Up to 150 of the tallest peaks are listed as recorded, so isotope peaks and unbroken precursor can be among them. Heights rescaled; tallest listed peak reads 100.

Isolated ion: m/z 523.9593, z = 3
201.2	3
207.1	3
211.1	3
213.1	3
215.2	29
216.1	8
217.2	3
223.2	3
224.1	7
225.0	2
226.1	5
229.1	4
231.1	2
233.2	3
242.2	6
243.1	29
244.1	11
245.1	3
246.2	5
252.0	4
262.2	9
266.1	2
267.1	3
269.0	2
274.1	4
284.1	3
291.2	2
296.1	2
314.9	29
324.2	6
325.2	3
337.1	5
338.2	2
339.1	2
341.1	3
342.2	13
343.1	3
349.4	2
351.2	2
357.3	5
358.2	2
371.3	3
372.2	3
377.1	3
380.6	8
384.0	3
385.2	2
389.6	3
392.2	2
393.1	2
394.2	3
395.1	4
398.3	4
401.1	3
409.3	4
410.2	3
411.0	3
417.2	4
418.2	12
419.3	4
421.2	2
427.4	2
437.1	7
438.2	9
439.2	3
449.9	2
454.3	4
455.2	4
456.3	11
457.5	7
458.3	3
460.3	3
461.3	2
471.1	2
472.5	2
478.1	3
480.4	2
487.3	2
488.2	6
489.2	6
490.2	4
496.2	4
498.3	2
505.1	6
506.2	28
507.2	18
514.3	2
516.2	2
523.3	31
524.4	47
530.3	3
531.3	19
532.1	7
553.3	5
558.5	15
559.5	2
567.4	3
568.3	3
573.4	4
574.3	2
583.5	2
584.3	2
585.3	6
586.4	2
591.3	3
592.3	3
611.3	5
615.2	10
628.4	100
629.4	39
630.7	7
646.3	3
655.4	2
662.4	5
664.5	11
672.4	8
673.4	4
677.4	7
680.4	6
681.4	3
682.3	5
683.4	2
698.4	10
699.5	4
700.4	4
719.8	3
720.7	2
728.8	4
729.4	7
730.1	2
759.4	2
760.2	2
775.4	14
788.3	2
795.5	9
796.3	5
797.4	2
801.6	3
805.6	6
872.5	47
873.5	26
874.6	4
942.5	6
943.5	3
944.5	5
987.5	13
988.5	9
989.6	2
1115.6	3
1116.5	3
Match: IEVLKDPFPLNER - 99%
Mods: none
Precursor mass error: -0.1 ppm
Intensity explained: 45%
Backbone bonds with an ion: 9 of 12
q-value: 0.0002
Measured neutral mass: 1568.856 Da
Order not shown by the fragments: I1-E2, N11-R13
Fragment annotation: a(2) at 215.2, b(2) at 243.1, y(5) 2+ at 314.9, b(3) at 342.2, y(3) at 418.2, y(3) isotope at 419.3, b(4) at 455.2, y(4) at 531.3, y(4) isotope at 532.1, y(9) 2+ at 558.5, b(5) at 583.5, y(10) 2+ at 615.2, y(5) at 628.4, y(5) isotope at 629.4, y(11) 2+ at 664.5, b(6) or b(12) 2+ at 698.4, y(6) at 775.4, b(7) at 795.5, b(7) isotope at 796.3, y(7) at 872.5, y(7) isotope at 873.5, b(8) at 942.5, b(8) isotope at 943.5, y(8) at 987.5, y(8) isotope at 988.5, y(9) at 1115.6, y(9) isotope at 1116.5

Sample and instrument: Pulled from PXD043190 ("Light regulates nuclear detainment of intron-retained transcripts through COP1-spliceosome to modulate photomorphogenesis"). The biological source of the sample is Arabidopsis thaliana. Protein digestion was performed with trypsin. Instrument = Orbitrap Fusion; fragmentation = HCD. Fragment tolerance: 0.5 m/z.